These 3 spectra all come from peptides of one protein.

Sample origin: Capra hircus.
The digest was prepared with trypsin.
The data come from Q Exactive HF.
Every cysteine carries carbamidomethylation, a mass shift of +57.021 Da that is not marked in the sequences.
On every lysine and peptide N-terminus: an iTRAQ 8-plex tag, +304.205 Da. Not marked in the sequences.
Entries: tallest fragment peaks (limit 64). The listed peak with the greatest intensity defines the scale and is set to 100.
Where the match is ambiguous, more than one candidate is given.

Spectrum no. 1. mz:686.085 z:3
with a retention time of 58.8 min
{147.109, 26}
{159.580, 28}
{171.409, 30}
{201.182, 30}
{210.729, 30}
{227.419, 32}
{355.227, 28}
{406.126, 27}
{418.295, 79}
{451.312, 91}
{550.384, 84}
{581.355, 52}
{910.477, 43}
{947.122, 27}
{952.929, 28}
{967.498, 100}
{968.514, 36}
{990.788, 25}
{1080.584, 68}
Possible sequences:
#1 IYVDDGLISLLVK (almost certain)
Ion assignments:
{147.109, 26} = none
{159.580, 28} = none
{171.409, 30} = none
{201.182, 30} = none
{210.729, 30} = none
{227.419, 32} = none
{355.227, 28} = none
{406.126, 27} = none
{418.295, 79} = b(1)
{451.312, 91} = y(1)
{550.384, 84} = y(2)
{581.355, 52} = b(2)
{910.477, 43} = b(5)
{947.122, 27} = none
{952.929, 28} = none
{967.498, 100} = b(6)
{968.514, 36} = none
{990.788, 25} = none
{1080.584, 68} = b(7)

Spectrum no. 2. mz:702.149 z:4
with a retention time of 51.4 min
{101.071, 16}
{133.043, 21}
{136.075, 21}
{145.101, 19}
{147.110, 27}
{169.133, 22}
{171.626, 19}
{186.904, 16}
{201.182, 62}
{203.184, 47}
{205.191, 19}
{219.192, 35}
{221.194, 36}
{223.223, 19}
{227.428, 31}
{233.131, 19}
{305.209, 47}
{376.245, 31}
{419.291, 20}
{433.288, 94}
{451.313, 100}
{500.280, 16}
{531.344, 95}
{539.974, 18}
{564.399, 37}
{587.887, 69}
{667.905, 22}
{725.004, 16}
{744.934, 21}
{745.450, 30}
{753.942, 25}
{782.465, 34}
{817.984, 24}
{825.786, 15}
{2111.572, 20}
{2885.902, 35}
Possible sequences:
#1 AGKPVICATQM(+15.99)LESMIK (highly likely)
Ion assignments:
{101.071, 16} = imm Q
{133.043, 21} = imm C(cam)
{136.075, 21} = none
{145.101, 19} = none
{147.110, 27} = none
{169.133, 22} = none
{171.626, 19} = none
{186.904, 16} = none
{201.182, 62} = none
{203.184, 47} = none
{205.191, 19} = none
{219.192, 35} = none
{221.194, 36} = none
{223.223, 19} = none
{227.428, 31} = none
{233.131, 19} = none
{305.209, 47} = tag ion
{376.245, 31} = b(1)
{419.291, 20} = none
{433.288, 94} = b(3)²⁺
{451.313, 100} = y(1)
{500.280, 16} = none
{531.344, 95} = b(5)²⁺
{539.974, 18} = none
{564.399, 37} = y(2)
{587.887, 69} = b(6)²⁺
{667.905, 22} = b(7)²⁺
{725.004, 16} = none
{744.934, 21} = b(9)-H2O²⁺
{745.450, 30} = none
{753.942, 25} = b(9)²⁺
{782.465, 34} = y(4)
{817.984, 24} = b(10)²⁺
{825.786, 15} = none
{2111.572, 20} = none
{2885.902, 35} = none

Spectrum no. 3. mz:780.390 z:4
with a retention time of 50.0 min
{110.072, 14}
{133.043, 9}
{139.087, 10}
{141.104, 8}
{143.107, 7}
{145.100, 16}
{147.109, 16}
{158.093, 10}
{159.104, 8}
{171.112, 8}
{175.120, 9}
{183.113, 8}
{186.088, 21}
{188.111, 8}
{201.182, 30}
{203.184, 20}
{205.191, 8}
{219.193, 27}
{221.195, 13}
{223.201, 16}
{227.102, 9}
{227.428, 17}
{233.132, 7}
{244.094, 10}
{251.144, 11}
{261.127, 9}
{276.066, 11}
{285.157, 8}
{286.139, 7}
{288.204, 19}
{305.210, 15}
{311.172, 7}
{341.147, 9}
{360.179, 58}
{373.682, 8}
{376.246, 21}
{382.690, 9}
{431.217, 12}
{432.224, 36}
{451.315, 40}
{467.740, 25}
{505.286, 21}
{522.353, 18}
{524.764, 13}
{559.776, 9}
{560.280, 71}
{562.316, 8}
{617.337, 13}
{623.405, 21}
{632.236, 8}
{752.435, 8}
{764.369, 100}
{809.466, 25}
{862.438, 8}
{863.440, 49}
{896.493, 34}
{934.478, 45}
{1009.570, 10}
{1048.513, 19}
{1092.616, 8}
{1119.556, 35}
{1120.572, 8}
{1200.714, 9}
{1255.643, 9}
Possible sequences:
#1 AEGSDVANAVLDGADCIM(+15.99)LSGETAK (almost certain)
Ion assignments:
{110.072, 14} = none
{133.043, 9} = imm C(cam)
{139.087, 10} = none
{141.104, 8} = none
{143.107, 7} = none
{145.100, 16} = none
{147.109, 16} = none
{158.093, 10} = none
{159.104, 8} = none
{171.112, 8} = none
{175.120, 9} = none
{183.113, 8} = none
{186.088, 21} = none
{188.111, 8} = none
{201.182, 30} = none
{203.184, 20} = none
{205.191, 8} = none
{219.193, 27} = none
{221.195, 13} = none
{223.201, 16} = none
{227.102, 9} = none
{227.428, 17} = none
{233.132, 7} = none
{244.094, 10} = int(DGA)
{251.144, 11} = none
{261.127, 9} = none
{276.066, 11} = none
{285.157, 8} = int(VAN)
{286.139, 7} = int(DVA)
{288.204, 19} = none
{305.210, 15} = tag ion
{311.172, 7} = none
{341.147, 9} = none
{360.179, 58} = none
{373.682, 8} = none
{376.246, 21} = b(1)
{382.690, 9} = none
{431.217, 12} = none
{432.224, 36} = none
{451.315, 40} = y(1)
{467.740, 25} = none
{505.286, 21} = b(2)
{522.353, 18} = y(2)
{524.764, 13} = none
{559.776, 9} = none
{560.280, 71} = none
{562.316, 8} = b(3)
{617.337, 13} = none
{623.405, 21} = y(3)
{632.236, 8} = none
{752.435, 8} = y(4)
{764.369, 100} = b(5)
{809.466, 25} = y(5)
{862.438, 8} = none
{863.440, 49} = b(6)
{896.493, 34} = y(6)
{934.478, 45} = b(7)
{1009.570, 10} = y(7)
{1048.513, 19} = b(8)
{1092.616, 8} = y(8)-CH4SO
{1119.556, 35} = b(9)
{1120.572, 8} = none
{1200.714, 9} = none
{1255.643, 9} = none

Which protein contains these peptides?
Pyruvate kinase (PKM, A0A452ET82).

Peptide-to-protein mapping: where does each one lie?
IYVDDGLISLLVK (174-186), AGKPVICATQMLESMIK (320-336), AEGSDVANAVLDGADCIMLSGETAK (343-367).

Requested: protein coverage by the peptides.
They cover 55 of 531 residues (10%).